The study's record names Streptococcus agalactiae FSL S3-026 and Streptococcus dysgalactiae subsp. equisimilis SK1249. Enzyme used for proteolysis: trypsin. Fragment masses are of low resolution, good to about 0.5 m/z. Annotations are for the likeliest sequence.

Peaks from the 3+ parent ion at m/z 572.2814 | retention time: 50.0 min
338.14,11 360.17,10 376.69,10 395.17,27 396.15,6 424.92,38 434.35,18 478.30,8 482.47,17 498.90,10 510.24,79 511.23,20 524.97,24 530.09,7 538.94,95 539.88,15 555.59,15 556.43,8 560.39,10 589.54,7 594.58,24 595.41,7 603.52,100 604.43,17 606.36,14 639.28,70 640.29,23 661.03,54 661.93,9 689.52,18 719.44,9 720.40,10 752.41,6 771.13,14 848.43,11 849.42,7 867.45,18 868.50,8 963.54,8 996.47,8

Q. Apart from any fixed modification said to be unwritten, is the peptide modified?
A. Negative.

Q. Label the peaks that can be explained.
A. 338.14 -> y2 | 395.17 -> y3 | 510.24 -> y4 | 639.28 -> y5 | 752.41 -> y6 | 376.69 -> y6++ | 867.45 -> y7 | 434.35 -> y7++ | 996.47 -> y8 | 498.90 -> y8++ | 555.59 -> y9++ | 478.30 -> b4 | 606.36 -> b5 | 719.44 -> b6 | 360.17 -> b6++ | 848.43 -> b7 | 424.92 -> b7++ | 963.54 -> b8 | 482.47 -> b8++ | 538.94 -> b9++ | 603.52 -> b10++ | 661.03 -> b11++ | 689.52 -> b12++ | 771.13 -> b13++ | 396.15 -> y3 isotope | 511.23 -> y4 isotope | 640.29 -> y5 isotope | 868.50 -> y7 isotope

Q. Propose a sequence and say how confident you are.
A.
* KVSYQIEDLEDGYR (99%)

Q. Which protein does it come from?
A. Membrane protein (WA45_09570, A0AAW3HNS3, Streptococcus agalactiae), residues 92 to 105 (shared; other genes: 5).

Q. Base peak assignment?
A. m/z 603.52 = b10++; the first 10 residues (KVSYQIEDLE), charge 2+.